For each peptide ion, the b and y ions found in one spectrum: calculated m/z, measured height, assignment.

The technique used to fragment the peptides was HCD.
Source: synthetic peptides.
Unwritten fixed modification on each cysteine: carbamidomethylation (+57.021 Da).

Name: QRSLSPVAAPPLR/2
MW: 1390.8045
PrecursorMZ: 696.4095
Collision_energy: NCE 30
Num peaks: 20
175.119 879 y1+
285.167 448 b2+
372.199 69 b3+
410.756 69 y8++
420.240 172 b8++
455.759 69 b9++
482.309 603 y4+
485.283 155 b4+
504.285 69 b10++
553.346 207 y5+
572.315 172 b5+
624.383 293 y6+
632.380 52 y12++
820.504 689 y8+
839.473 172 b8+
907.536 344 y9+
910.510 999 b9+
1020.620 241 y10+
1107.652 740 y11+
1217.700 379 b12+

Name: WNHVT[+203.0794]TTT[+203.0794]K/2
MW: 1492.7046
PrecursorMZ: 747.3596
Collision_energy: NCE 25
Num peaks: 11
147.113 70 y1+
301.130 360 b2+
438.188 769 b3+
537.257 629 b4+
552.288 60 y3+
597.298 999 y7++
653.335 60 y4+
654.320 60 y8++
957.462 330 y5+
1056.531 320 y6+
1193.590 260 y7+

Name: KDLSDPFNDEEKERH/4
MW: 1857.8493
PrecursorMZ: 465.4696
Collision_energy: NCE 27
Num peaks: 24
156.077 80 y1+
244.129 40 b2+
312.178 30 y2+
328.666 60 b6++
349.683 50 y5++
357.213 90 b3+
414.204 60 y6++
434.202 839 y10+++
441.220 50 y3+
444.245 90 b4+
471.717 120 y7++
472.544 10 y11+++
528.739 999 y8++
559.272 619 b5+
569.315 40 y4+
602.273 549 y9++
650.799 509 y10++
656.325 150 b6+
698.358 30 y5+
708.313 20 y11++
803.393 20 b7+
827.401 30 y6+
942.428 20 y7+
1056.470 10 y8+

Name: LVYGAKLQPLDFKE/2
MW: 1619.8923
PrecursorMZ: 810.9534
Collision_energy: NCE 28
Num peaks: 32
148.060 20 y1+
213.160 450 b2+
276.155 360 y2+
376.223 60 b3+
423.224 609 y3+
433.245 70 b4+
485.790 20 b9++
504.282 120 b5+
538.251 200 y4+
559.316 30 y9++
594.835 10 y10++
599.845 50 b11++
623.346 100 y11++
632.377 100 b6+
651.335 30 y5+
673.379 20 b12++
704.877 999 y12++
737.427 40 b13++
745.461 270 b7+
748.388 759 y6+
754.411 130 y13++
873.519 609 b8+
876.446 90 y7+
970.572 80 b9+
989.530 190 y8+
1083.656 120 b10+
1117.625 140 y9+
1188.662 60 y10+
1198.683 450 b11+
1245.684 190 y11+
1345.751 220 b12+
1408.747 230 y12+

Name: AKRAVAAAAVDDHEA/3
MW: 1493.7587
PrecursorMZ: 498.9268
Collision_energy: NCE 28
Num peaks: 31
219.098 20 y2+
263.677 80 b5++
299.195 270 b6++
334.714 689 b7++
343.143 180 y6++
356.156 80 y3+
356.240 500 b3+
370.232 999 b8++
378.662 190 y7++
405.751 509 b9++
414.180 70 y8++
427.278 50 b4+
449.699 40 y9++
455.285 130 b10++
471.183 120 y4+
512.799 60 b11++
526.346 160 b5+
570.312 50 b12++
586.210 589 y5+
597.383 340 b6+
638.841 70 b13++
648.321 110 y13++
668.420 420 b7+
685.279 619 y6+
703.363 90 b14++
739.457 509 b8+
756.316 699 y7+
810.494 200 b9+
827.353 370 y8+
898.390 120 y9+
969.427 20 y10+

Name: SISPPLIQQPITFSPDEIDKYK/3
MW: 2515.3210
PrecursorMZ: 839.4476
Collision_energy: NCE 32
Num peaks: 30
147.113 80 y1+
201.123 619 b2+
288.155 230 b3+
310.176 190 y2+
438.271 300 y3+
504.256 440 y8++
547.772 210 y9++
553.298 250 y4+
595.345 30 b6+
621.306 40 y10++
666.382 150 y5+
671.830 70 y11++
708.429 20 b7+
776.898 150 y13++
795.425 240 y6+
904.957 50 y15++
910.452 170 y7+
961.499 60 y16++
964.546 30 b9+
1007.504 999 y8+
1066.567 290 y18++
1094.536 509 y9+
1115.094 410 y19++
1158.610 50 y20++
1241.605 320 y10+
1342.652 509 y11+
1455.737 40 y12+
1552.789 519 y13+
1680.848 30 y14+
1808.906 40 y15+

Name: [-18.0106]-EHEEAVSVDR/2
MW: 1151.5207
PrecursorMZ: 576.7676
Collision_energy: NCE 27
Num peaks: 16
175.119 200 y1+
249.098 839 b2+
290.146 130 y2+
378.141 480 b3+
389.214 90 y3+
476.246 999 y4+
507.183 529 b4+
521.252 40 y9++
575.315 569 y5+
578.221 759 b5+
646.352 569 y6+
677.289 370 b6+
764.321 30 b7+
775.394 480 y7+
904.437 649 y8+
978.416 50 b9+

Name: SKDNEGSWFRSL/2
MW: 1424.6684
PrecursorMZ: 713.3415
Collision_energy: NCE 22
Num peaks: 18
216.134 546 b2+
331.161 312 b3+
375.235 297 y3+
445.204 78 b4+
522.303 281 y4+
574.247 375 b5+
604.278 578 b10++
647.794 453 b11++
669.826 203 y11++
708.383 265 y5+
718.300 172 b7+
795.415 203 y6+
852.436 812 y7+
904.380 125 b8+
981.479 219 y8+
1051.448 187 b9+
1095.522 500 y9+
1210.549 999 y10+

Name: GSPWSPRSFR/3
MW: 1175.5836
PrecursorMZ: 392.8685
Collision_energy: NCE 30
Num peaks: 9
145.061 110 b2+
175.119 70 y1+
331.690 60 y5++
375.206 320 y6++
409.219 30 y3+
468.246 999 y7++
516.772 869 y8++
662.373 10 y5+
749.405 20 y6+

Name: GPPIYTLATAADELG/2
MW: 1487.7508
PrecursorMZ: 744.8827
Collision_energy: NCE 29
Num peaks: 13
155.081 240 b2+
189.123 999 y2+
252.134 440 b3+
365.218 310 b4+
528.282 529 b5+
629.329 380 b6+
742.413 440 b7+
813.451 470 b8+
914.498 170 b9+
985.535 260 b10+
1056.572 200 b11+
1171.599 230 b12+
1300.642 619 b13+

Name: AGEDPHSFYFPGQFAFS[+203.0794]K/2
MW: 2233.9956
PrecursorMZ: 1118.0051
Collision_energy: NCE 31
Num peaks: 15
147.113 120 y1+
258.108 30 b3+
373.135 80 b4+
470.188 50 b5+
607.247 380 b6+
694.279 320 b7+
717.310 150 b13++
790.844 160 b14++
826.362 140 b15++
841.348 360 b8+
1004.411 539 b9+
1151.479 999 b10+
1433.612 120 b13+
1580.680 40 b14+
1651.718 90 b15+

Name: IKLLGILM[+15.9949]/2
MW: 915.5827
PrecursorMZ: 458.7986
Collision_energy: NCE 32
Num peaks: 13
166.053 999 y1+
242.186 130 b2+
279.137 729 y2+
355.270 180 b3+
392.221 10 y3+
449.243 60 y4+
468.354 50 b4+
525.376 240 b5+
562.327 30 y5+
638.460 240 b6+
675.411 30 y6+
751.544 50 b7+
803.506 90 y7+